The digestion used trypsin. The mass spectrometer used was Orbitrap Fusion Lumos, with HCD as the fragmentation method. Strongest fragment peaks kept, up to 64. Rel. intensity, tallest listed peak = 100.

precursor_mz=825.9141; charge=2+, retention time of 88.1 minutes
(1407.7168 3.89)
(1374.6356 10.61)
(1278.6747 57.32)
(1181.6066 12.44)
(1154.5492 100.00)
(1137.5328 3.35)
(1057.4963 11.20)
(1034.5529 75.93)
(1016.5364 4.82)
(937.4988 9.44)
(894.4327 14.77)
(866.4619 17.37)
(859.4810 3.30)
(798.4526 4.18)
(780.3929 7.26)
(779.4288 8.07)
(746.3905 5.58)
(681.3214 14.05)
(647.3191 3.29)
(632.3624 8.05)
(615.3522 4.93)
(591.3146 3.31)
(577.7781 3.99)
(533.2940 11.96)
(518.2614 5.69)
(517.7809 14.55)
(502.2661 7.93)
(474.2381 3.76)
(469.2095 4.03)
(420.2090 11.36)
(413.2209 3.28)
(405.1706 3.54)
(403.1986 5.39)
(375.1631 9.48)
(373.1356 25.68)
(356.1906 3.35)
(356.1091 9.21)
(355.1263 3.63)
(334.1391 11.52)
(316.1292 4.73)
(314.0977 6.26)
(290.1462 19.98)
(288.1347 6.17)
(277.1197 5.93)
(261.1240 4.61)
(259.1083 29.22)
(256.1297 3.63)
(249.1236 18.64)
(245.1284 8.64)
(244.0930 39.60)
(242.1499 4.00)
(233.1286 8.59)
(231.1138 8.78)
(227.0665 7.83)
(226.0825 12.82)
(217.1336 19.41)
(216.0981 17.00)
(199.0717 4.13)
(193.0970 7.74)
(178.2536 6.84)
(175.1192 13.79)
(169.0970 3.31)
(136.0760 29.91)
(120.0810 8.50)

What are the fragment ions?
y4 (420.21), y5 +L (533.29), y6 +V (632.36), y7 +F (779.43), y8 +S (866.46), y9 +A (937.50), y10 +P (1034.55), y10++ (517.78), y11++ +F (591.31), y12 +P (1278.67), y13 +E (1407.72), b2 +NE (244.09), b3 +E (373.14), y10-H2O (1016.54), b2-H2O (226.08), b2-NH3 (227.07), b3-H2O (355.13), b3-NH3 (356.11), a2 (216.10), int. PA (169.10), int. PF-CO (217.13), int. PF (245.13), int. PAS (256.13), int. FPAS (403.20), int. PFPA (413.22), int. PASFV (502.27), int. PASFVL (615.35), int. PFPASF (647.32), F immonium (120.08)

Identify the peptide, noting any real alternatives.
NEEPFPASFVLSGEK, 90%

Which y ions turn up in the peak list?
y4, y5, y6, y7, y8, y9, y10, y11, y12 and y13.

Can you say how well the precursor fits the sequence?
Theory gives m/z 825.9041; the error is then +12.1 ppm.

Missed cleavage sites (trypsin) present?
None were missed.

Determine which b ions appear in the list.
b2 and b3.